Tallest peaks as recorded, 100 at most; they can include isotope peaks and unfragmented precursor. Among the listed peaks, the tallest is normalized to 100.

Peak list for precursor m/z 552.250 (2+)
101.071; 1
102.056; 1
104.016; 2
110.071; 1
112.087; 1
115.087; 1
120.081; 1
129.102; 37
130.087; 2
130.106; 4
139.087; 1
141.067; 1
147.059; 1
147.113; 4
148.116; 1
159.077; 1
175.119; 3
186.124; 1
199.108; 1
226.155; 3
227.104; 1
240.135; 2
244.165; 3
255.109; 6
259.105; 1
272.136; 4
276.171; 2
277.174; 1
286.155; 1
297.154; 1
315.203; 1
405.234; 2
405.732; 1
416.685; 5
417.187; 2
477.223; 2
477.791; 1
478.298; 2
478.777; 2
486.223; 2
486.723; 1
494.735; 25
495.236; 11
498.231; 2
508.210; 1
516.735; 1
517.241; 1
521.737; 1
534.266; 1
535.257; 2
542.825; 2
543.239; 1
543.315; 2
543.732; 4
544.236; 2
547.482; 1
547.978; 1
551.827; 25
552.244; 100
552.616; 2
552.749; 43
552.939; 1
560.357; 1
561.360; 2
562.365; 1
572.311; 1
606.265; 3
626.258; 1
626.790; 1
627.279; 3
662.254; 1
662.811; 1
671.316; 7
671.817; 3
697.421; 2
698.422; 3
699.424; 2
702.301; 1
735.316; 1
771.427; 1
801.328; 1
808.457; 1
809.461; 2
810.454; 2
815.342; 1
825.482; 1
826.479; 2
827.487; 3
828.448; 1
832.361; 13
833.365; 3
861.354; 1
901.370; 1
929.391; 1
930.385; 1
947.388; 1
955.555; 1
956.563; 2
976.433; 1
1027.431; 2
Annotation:
y1+ +R 175.119
y3+ +C[Propionamide]Q 477.223
y4+ +E 606.265
y5+ +E 735.316
y6+ +P 832.361
y6++ 416.685
y7++ +R 494.735
b2+ +DR 272.136
b4+ +PE 498.231
b5+ +E 627.279
b6+ +C[Propionamide] 801.328
b7+ +Q 929.391
y2-NH3+ 286.155
y6-NH3+ 815.342
y7-NH3++ 486.223
b2-NH3+ 255.109
p-H2O++ 543.239
p-NH3++ 543.732
imm(Q) 101.071
imm(E) 102.056
imm(R-NH3) 112.087
y6++ iso1 417.187
y7-NH3++ iso1 486.723
y7++ iso1 495.236
p-NH3++ iso1 544.236
y6+ iso1 833.365
Rank 1: DRPEEC[Propionamide]QR
Certainty: 0.90
Other candidates: -
Elemental formula: C42H70N16O17S
Explained intensity: 24%
Backbone bonds with an ion: 7 of 7
Protein match: Histidine--tRNA ligase (Amuc_1397, B2UKU8)
Position in protein: 197-204
Species: Akkermansia muciniphila
Precursor neutral mass: 1102.485 Da
Order taken from the database: none

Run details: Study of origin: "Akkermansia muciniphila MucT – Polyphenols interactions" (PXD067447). organism=Akkermansia muciniphila ATCC BAA-835. Cell pellets lysed by sonication in Tris buffer, proteins reduced, alkylated and trypsin digested; peptides analysed by nanoLC-MS/MS on an nLC1000 with an Orbitrap Exploris 480. Experimental condition: strain: MucT (ATCC BAA-835); material: cells; medium: basal medium; treatment: vehicle control; time: 21 h. Digestion protease: trypsin. Precursors were fragmented using HCD; instrument: Orbitrap Exploris 480.